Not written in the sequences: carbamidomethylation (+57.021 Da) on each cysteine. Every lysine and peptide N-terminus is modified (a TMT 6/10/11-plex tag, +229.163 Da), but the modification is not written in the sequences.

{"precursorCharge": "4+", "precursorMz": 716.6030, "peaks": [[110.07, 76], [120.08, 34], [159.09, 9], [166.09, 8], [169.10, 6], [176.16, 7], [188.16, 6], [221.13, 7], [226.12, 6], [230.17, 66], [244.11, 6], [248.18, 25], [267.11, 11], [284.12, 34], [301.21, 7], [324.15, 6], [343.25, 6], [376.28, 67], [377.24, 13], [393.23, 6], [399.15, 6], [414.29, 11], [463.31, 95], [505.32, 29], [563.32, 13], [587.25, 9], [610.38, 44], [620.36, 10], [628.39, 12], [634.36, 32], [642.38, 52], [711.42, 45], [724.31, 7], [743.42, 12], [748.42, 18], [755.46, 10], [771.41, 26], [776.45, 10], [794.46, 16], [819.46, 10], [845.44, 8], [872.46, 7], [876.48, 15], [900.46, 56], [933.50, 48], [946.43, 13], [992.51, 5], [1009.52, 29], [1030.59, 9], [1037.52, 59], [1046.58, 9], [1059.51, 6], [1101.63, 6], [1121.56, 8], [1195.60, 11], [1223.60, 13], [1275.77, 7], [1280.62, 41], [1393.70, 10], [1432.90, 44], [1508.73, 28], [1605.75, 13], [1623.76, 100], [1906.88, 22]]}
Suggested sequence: FWAHEHWGLDDPADVM(ox)TFSK
Estimated confidence: confident, 99%
Competing matches: none in contention
Modifications: oxidation on M16
Elemental formula: C127[13C]8H189N29[15N]2O36S
Monoisotopic mass: 2862.3841 Da
Precursor mass error: -0.4 ppm
Bonds covered: 16 of 19
Organism: Homo sapiens
Observed mass: 2862.383 Da
Fragment ions: 376.28 (y1) | 463.31 (y2) | 610.38 (y3) | 711.42 (y4) | 377.24 (b1) | 563.32 (b2) | 634.36 (b3) | 771.41 (b4) | 900.46 (b5) | 1037.52 (b6) | 1223.60 (b7) | 1280.62 (b8) | 1393.70 (b9) | 1508.73 (b10) | 1623.76 (b11) | 1906.88 (b14) | 794.46 (y5-CH4SO) | 1605.75 (b11-H2O) | 743.42 (a4) | 872.46 (a5) | 1009.52 (a6) | 1195.60 (a7) | 169.10 (PA internal) | 244.11 (WG internal) | 267.11 (HE internal) | 284.12 (DPA internal) | 324.15 (HW internal) | 399.15 (DDPA internal) | 110.07 (Imm-H) | 120.08 (Imm-F) | 159.09 (Imm-W) | 230.17 (tag ion)

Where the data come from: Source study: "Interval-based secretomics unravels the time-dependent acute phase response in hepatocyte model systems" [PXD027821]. Sample origin: Homo sapiens. The sample: material: secretome (cell culture supernatant). Proteolysis was carried out with trypsin. Which instrument? Q Exactive.